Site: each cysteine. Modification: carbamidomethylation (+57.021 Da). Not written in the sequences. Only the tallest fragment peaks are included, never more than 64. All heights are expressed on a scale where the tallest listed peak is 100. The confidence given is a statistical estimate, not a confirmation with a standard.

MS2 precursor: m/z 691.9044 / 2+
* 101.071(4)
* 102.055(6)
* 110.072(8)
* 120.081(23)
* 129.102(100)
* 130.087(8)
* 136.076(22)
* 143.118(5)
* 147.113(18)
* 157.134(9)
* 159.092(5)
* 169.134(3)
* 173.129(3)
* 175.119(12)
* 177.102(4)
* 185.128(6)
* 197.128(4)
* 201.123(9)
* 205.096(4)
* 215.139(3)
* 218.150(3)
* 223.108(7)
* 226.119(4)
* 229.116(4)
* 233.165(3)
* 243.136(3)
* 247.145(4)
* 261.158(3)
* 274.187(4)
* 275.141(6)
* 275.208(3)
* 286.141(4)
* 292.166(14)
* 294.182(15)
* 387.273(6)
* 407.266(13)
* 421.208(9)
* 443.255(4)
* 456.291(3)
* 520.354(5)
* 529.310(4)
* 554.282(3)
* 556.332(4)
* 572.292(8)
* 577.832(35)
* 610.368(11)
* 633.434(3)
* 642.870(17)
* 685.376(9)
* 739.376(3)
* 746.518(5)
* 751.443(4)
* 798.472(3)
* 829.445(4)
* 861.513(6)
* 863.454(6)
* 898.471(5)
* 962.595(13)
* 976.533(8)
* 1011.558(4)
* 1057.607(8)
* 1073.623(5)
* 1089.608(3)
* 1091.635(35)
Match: YKETDLLILFK, very strong
PTMs: none | Formula: C67H107N13O18 | Mass error: +6.2 ppm | Matched intensity: 56% | Source protein: Lupus La protein (SSB, P05455) | Position in protein: 175-185 | Taxon: Homo sapiens | Neutral mass: 1381.794 Da
Matched peaks: {"129.102": "y(1)-H2O", "1091.635": "y(9)", "120.081": "imm(F)", "136.076": "imm(Y)", "147.113": "y(1)", "294.182": "y(2)", "292.166": "b(2)", "962.595": "y(8)", "407.266": "y(3)", "610.368": "y(10)²⁺", "421.208": "b(3)", "130.087": "y(1)-NH3", "976.533": "b(8)", "102.055": "imm(E)", "275.141": "b(2)-NH3", "863.454": "b(7)", "746.518": "y(6)", "1073.623": "y(9)-H2O", "520.354": "y(4)", "633.434": "y(5)"}

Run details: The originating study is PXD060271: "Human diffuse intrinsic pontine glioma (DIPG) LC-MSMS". Derived from Homo sapiens. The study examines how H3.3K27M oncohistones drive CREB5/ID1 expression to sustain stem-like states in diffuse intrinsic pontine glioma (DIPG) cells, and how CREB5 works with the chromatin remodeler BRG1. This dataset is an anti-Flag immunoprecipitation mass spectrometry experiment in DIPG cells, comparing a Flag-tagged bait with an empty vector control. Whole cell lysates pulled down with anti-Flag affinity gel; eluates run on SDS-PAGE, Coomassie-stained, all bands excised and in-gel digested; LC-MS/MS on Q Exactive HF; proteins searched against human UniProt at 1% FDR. The proteins had been digested by trypsin. Instrument = Q Exactive HF; fragmentation = HCD.